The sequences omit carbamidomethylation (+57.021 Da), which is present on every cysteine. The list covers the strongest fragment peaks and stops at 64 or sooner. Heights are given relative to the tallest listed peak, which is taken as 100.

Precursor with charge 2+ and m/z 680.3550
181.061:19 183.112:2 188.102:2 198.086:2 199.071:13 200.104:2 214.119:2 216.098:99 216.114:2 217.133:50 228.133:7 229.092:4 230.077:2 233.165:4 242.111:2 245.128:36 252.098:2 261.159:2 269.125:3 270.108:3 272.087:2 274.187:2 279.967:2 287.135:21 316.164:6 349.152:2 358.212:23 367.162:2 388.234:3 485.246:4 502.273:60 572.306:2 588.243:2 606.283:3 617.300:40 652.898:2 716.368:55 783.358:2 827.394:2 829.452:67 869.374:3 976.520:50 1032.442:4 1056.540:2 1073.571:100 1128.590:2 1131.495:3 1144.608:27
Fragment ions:
y2 274.19
y3 388.23
y4 502.27
y5 617.30
y6 716.37
y7 829.45
y8 976.52
y9 1073.57
y10 1144.61
b2 216.10
b3 287.14
y4-NH3 485.25
y9-NH3 1056.54
b2-H2O 198.09
b2-NH3 199.07
b3-H2O 269.13
b3-NH3 270.11
b4-NH3 367.16
a2 188.10
int(QA) 200.10
int(NV) 214.12
int(PF-CO) 217.13
int(NN) 229.09
int(DN) 230.08
int(FL-CO) 233.17
int(PF) 245.13
int(FL) 261.16
int(APF) 316.16
int(PFL) 358.21
int(PFLVD) 572.31
Proposed peptide: SQAPFLVDNNVR
Conf.: 99%
Modified residues: none
Precursor error: +0.9 ppm
Bond coverage: 9 of 11
Taxon: Leishmania mexicana
Residues whose order the peaks leave open: S1-Q2, V11-R12

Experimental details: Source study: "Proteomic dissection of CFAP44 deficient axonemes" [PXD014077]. The sample under study is from Leishmania mexicana MHOM/GT/2001/U1103. Sample details: strain: MHOM/GT/2001/U1103 Cas9 T7; material: flagellar skeletons (axonemes) of promastigotes; genotype: parental (Cas9 T7); extract: detergent- and salt-insoluble flagellar skeleton fraction. Peptides were generated by digestion with trypsin. Precursors were fragmented using HCD; instrument: Q Exactive.